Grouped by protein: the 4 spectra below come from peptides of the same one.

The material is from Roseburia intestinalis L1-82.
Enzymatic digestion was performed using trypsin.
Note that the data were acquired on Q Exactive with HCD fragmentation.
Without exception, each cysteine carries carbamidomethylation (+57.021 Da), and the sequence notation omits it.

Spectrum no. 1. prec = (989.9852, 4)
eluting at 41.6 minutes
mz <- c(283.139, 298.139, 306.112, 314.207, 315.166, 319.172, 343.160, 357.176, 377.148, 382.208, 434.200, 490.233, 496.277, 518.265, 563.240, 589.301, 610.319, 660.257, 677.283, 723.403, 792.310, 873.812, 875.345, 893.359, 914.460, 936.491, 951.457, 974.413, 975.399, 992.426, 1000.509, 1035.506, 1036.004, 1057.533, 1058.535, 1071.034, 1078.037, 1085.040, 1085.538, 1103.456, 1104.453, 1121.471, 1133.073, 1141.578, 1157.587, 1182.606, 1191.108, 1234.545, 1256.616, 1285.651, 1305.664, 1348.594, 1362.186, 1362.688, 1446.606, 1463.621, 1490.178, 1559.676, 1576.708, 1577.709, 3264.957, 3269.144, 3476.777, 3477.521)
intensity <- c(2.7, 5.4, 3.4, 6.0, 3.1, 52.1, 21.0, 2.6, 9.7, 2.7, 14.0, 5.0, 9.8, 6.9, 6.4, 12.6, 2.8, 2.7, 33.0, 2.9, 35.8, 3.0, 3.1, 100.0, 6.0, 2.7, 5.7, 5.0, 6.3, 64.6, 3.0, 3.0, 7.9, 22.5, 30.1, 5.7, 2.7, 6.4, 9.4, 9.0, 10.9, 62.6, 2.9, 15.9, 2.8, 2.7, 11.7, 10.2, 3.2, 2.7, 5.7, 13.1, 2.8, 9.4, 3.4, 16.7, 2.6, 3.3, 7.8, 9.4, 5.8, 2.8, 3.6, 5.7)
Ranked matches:
- LVTGM[Oxidation]APIDKDQTGKWIENPAVLDNLEVTDNEDGSR - firm, 99%
Annotated peaks: internal-NPA = 283.14 | internal-TGM[Oxidation] = 306.11 | b3 = 314.21 | y3 = 319.17 | internal-LDN = 343.16 | internal-IEN = 357.18 | internal-TGM[Oxidation]A = 377.15 | internal-NPAV = 382.21 | y4 = 434.20 | internal-PAVLD = 496.28 | b5 = 518.27 | y5 = 563.24 | b6 = 589.30 | internal-PAVLDN = 610.32 | y6-NH3 = 660.26 | y6 = 677.28 | y7 = 792.31 | y8-H2O = 875.35 | y8 = 893.36 | b9 = 914.46 | y9-H2O = 974.41 | y9-NH3 = 975.40 | y9 = 992.43 | b18++ = 1000.51 | b19++ = 1057.53 | y10-H2O = 1103.46 | y10-H2O iso1 = 1104.45 | y10 = 1121.47 | b21-NH3++ = 1133.07 | b21++ = 1141.58 | b11 = 1157.59 | b22-NH3++ = 1182.61 | b22++ = 1191.11 | y11 = 1234.55 | b12 = 1285.65 | y12 = 1348.59 | b25++ = 1362.19 | y13-NH3 = 1446.61 | y13 = 1463.62 | y14-NH3 = 1559.68 | y14 = 1576.71 | y14 iso1 = 1577.71

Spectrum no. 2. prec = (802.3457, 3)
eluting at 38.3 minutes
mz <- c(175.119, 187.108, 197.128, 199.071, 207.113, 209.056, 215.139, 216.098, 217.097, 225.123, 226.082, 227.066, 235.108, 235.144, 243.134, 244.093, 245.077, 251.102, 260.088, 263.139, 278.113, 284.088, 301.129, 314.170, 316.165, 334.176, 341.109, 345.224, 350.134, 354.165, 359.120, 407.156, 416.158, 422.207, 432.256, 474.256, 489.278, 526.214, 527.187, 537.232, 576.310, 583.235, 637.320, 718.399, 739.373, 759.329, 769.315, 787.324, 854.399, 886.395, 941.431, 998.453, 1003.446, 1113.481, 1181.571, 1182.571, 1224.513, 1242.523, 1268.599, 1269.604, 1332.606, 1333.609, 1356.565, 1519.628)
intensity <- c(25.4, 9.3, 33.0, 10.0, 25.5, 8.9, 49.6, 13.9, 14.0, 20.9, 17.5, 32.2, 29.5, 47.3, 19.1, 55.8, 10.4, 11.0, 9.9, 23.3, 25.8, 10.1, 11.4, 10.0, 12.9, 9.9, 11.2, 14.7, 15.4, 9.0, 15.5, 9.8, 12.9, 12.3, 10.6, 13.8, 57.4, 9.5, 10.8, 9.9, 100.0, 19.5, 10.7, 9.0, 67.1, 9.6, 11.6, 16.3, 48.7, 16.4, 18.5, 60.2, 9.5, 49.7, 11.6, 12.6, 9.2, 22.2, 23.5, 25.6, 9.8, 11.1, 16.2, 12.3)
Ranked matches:
- ELEDGGWVYNEDGSDYSGSGIR - firm, 99%
Annotated peaks: y1 = 175.12 | a2 = 215.14 | b2-H2O = 225.12 | internal-ED-H2O = 227.07 | internal-VY-CO = 235.14 | b2 = 243.13 | internal-ED = 245.08 | internal-YS = 251.10 | internal-DGS = 260.09 | internal-VY = 263.14 | internal-YN = 278.11 | internal-GGW = 301.13 | internal-NED-H2O = 341.11 | y3 = 345.22 | b3-H2O = 354.17 | internal-NED = 359.12 | internal-YNE = 407.16 | internal-DGGW = 416.16 | y4 = 432.26 | y5 = 489.28 | b5-H2O = 526.21 | y6 = 576.31 | b6-H2O = 583.24 | y7 = 739.37 | a7 = 759.33 | b7-H2O = 769.32 | b7 = 787.32 | y8 = 854.40 | b8 = 886.40 | y9 = 941.43 | y10 = 998.45 | y11 = 1113.48 | y12-H2O = 1224.51 | y12 = 1242.52 | y13 = 1356.57 | y14 = 1519.63
Looks chimeric with: DQSDFVYTITVEGHGDYPTEK (3+), giving b2 = 244.09 | y4 = 474.26 | y5 = 637.32 | y9 = 1003.45 | b11 = 1269.60 | y12 = 1332.61

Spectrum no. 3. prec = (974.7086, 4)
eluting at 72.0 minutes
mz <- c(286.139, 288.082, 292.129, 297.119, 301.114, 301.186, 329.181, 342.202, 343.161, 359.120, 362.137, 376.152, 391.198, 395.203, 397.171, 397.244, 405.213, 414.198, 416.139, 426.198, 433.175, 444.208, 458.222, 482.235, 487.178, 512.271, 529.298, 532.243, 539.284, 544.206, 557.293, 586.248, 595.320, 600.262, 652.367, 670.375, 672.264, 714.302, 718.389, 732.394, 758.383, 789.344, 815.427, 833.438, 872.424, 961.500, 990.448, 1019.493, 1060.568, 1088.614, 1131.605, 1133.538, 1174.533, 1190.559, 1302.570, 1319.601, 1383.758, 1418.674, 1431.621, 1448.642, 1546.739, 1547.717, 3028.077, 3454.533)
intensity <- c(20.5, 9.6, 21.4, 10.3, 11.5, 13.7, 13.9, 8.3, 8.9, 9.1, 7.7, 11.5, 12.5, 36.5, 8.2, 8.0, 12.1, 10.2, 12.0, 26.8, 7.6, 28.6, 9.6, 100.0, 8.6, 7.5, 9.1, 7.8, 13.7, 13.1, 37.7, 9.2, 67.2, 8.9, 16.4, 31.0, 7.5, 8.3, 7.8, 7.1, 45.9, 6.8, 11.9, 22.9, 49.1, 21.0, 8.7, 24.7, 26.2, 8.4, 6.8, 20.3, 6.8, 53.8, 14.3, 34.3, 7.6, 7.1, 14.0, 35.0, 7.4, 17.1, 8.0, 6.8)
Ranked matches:
- TGAVDILYQVADGDQIEQGLDM[Oxidation]VEEGNFNYLSYGR - firm, 99%
Annotated peaks: internal-AVD = 286.14 | internal-DGD = 288.08 | internal-YQ = 292.13 | internal-GDQ = 301.11 | a4 = 301.19 | b4 = 329.18 | internal-DIL = 342.20 | internal-GAVD = 343.16 | internal-ADGD = 359.12 | internal-DM[Oxidation]V = 362.14 | internal-LDM[Oxidation] = 376.15 | internal-YQV = 391.20 | y3 = 395.20 | internal-LYQ = 405.21 | internal-QVAD = 414.20 | internal-DGDQ = 416.14 | b5-H2O = 426.20 | internal-GLDM[Oxidation] = 433.18 | b5 = 444.21 | y4 = 482.24 | a6 = 529.30 | b6-H2O = 539.28 | b6 = 557.29 | y5 = 595.32 | b7-H2O = 652.37 | b7 = 670.38 | y6 = 758.38 | b8-H2O = 815.43 | b8 = 833.44 | y7 = 872.42 | b9 = 961.50 | y17++ = 990.45 | y8 = 1019.49 | b10 = 1060.57 | b11 = 1131.61 | y9 = 1133.54 | y10 = 1190.56 | y11-NH3 = 1302.57 | y11 = 1319.60 | b14 = 1418.67 | y12-NH3 = 1431.62 | y12 = 1448.64 | b15 = 1546.74 | y13 = 1547.72

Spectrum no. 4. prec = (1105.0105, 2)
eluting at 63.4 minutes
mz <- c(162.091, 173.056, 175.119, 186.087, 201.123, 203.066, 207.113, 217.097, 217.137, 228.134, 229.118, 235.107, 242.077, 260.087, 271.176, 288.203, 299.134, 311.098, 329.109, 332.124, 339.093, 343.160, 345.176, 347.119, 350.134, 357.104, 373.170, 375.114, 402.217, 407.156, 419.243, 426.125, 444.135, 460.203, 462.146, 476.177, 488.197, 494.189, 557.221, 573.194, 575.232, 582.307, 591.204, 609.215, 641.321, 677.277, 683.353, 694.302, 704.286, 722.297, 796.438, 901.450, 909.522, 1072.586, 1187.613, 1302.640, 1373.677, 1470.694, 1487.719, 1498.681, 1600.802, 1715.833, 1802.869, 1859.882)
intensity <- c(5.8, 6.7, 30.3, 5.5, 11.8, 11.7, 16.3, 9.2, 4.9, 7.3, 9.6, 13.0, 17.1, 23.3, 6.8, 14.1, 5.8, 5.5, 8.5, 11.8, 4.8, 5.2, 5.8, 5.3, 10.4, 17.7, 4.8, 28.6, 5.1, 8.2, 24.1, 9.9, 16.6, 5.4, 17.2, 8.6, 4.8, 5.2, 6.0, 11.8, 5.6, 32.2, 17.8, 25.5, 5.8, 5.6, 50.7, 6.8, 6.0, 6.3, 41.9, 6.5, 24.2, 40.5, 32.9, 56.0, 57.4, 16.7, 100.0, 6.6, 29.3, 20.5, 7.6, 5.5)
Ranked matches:
- FSDGSDINADDYLLTYMLR - firm, 99%
Annotated peaks: internal-DG = 173.06 | y1 = 175.12 | internal-NA = 186.09 | internal-DI-CO = 201.12 | internal-SD = 203.07 | a2 = 207.11 | b2-H2O = 217.10 | internal-IN = 228.13 | internal-DI = 229.12 | b2 = 235.11 | internal-SDG-H2O = 242.08 | internal-SDG = 260.09 | y2-NH3 = 271.18 | y2 = 288.20 | b3-H2O = 332.12 | internal-DIN = 343.16 | internal-SDGS = 347.12 | b3 = 350.13 | internal-GSDI = 373.17 | internal-DGSD = 375.11 | y3-NH3 = 402.22 | b4 = 407.16 | y3 = 419.24 | b5-H2O = 476.18 | b5 = 494.19 | y4 = 582.31 | b6-H2O = 591.20 | b6 = 609.22 | y5 = 683.35 | a7 = 694.30 | b7-H2O = 704.29 | b7 = 722.30 | y6 = 796.44 | y7 = 909.52 | y8 = 1072.59 | y9 = 1187.61 | y10 = 1302.64 | y11 = 1373.68 | y12-NH3 = 1470.69 | y12 = 1487.72 | y13 = 1600.80 | y14 = 1715.83 | y15 = 1802.87 | y16 = 1859.88

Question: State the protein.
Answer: ABC transporter, substrate-binding protein, family 5 (RIL182_03276, C7G7D7).

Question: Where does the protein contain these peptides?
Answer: LVTGMAPIDKDQTGKWIENPAVLDNLEVTDNEDGSR (93-128), FSDGSDINADDYLLTYMLR (140-158), TGAVDILYQVADGDQIEQGLDMVEEGNFNYLSYGR (325-359), ELEDGGWVYNEDGSDYSGSGIR (438-459).

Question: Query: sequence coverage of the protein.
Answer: The sequence coverage is 112 of 638 residues, equal to 18%.